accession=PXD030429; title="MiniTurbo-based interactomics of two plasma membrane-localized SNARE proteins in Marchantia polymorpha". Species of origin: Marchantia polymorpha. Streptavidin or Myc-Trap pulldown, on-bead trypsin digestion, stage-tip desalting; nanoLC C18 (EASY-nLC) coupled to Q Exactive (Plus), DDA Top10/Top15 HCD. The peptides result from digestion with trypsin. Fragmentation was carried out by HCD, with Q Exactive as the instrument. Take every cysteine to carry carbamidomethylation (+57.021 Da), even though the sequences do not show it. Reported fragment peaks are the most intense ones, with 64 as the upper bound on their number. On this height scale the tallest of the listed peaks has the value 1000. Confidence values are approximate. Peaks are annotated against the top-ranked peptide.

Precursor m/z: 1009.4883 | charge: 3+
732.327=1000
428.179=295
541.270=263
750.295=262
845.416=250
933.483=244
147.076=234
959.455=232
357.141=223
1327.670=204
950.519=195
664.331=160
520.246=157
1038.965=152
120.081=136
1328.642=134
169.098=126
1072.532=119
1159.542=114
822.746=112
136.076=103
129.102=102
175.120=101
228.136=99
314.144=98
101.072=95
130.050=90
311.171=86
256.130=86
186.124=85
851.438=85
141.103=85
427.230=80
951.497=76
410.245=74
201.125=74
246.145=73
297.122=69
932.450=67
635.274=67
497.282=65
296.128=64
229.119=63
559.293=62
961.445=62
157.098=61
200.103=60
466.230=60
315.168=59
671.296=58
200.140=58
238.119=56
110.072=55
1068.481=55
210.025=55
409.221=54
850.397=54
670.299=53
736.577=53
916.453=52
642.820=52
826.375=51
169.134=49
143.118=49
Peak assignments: 175.120 [y1] | 520.246 [y5] | 635.274 [y6] | 732.327 [y7] | 845.416 [y8] | 959.455 [y9] | 1072.532 [y10] | 1327.670 [y13] | 664.331 [y13++] | 1038.965 [y20++] | 200.103 [b2] | 314.144 [b3] | 427.230 [b4] | 541.270 [b5] | 851.438 [b8] | 950.519 [b9] | 297.122 [b3-NH3] | 409.221 [b4-H2O] | 933.483 [b9-NH3] | 101.072 [a1] | 141.103 [PA-CO internal] | 169.098 [PA internal] | 200.140 [NI-CO internal] | 201.125 [SL internal] | 228.136 [NI internal] | 238.119 [PAS-H2O internal] | 256.130 [PAS internal] | 311.171 [NPV internal] | 315.168 [SLN internal] | 120.081 [Imm-F]
Suggested sequence: QANINPVNVPSESSFDPASLNLPDSNGSR
Confidence: secure
Runners-up: none in contention
Precursor mass error: +1.8 ppm
Matched intensity: 59%
Cleavages seen: 14 of 28
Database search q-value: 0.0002
Neutral mass: 3025.443 Da